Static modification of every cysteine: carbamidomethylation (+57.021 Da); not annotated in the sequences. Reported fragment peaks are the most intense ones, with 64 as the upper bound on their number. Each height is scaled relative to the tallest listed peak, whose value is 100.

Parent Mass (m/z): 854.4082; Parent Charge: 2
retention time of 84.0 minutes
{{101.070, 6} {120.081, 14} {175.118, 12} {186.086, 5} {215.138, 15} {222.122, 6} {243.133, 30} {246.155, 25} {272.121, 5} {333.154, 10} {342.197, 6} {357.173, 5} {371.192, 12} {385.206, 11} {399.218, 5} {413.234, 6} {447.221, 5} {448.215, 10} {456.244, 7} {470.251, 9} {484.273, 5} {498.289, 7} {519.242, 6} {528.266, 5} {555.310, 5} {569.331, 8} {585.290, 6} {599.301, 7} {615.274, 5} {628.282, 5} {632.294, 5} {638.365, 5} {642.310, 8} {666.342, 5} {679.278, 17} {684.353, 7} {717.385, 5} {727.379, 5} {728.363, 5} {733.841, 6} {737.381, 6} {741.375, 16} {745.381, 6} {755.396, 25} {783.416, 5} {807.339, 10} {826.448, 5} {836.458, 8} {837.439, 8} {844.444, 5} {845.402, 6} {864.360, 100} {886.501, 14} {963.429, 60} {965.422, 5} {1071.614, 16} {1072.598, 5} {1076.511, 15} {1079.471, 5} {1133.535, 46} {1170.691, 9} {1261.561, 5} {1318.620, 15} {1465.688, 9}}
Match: LEFGQGLVGQCASDAR
P(correct): 99%
Molecular formula: C71H114N22O25S | Theoretical neutral mass: 1706.8046 Da | Share of listed intensity explained: 61% | Cleavages seen: 12 of 15 | Order not fixed by the main ion series: L1-E2, C11-A12, S13-D14
Annotated peaks:
101.070	imm Q
120.081	imm F
175.118	y1+
186.086	internal-GQ
215.138	a2+
243.133	b2+
246.155	y2+
333.154	internal-FGQ
447.221	b4+
448.215	y4+
615.274	b6-NH3+
632.294	b6+
679.278	y6+
727.379	b7-H2O+
728.363	b7-NH3+
745.381	b7+
807.339	y7+
826.448	b8-H2O+
844.444	b8+
845.402	precursor-H2O++
864.360	y8+
963.429	y9+
1076.511	y10+
1133.535	y11+
1318.620	y13+
1465.688	y14+

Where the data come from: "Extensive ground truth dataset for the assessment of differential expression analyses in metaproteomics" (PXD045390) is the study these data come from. Cleaved with trypsin. Run on Orbitrap Exploris 480, fragmented with HCD.